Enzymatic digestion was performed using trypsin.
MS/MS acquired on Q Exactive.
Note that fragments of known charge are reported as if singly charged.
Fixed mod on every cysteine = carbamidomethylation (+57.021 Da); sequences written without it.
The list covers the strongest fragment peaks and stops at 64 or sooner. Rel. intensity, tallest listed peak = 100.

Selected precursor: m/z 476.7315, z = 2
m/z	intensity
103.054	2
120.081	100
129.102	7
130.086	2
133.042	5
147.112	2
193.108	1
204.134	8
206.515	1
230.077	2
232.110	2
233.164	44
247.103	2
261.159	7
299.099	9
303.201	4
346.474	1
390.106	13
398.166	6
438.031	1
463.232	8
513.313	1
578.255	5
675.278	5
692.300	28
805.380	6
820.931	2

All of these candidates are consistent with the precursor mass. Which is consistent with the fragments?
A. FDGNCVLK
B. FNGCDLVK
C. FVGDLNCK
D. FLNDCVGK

The answer is D.

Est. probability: 99%
Marked peaks: 120.081 is imm(F); 233.164 is a2; 692.300 is y6; 390.106 is internal-NDC; 204.134 is y2; 463.232 is y4; 261.159 is b2; 129.102 is y1-H2O; 805.380 is y7; 578.255 is y5; 675.278 is y6-NH3; 133.042 is imm(C(cam)); 303.201 is y3; 147.112 is y1; 230.077 is internal-ND; 130.086 is y1-NH3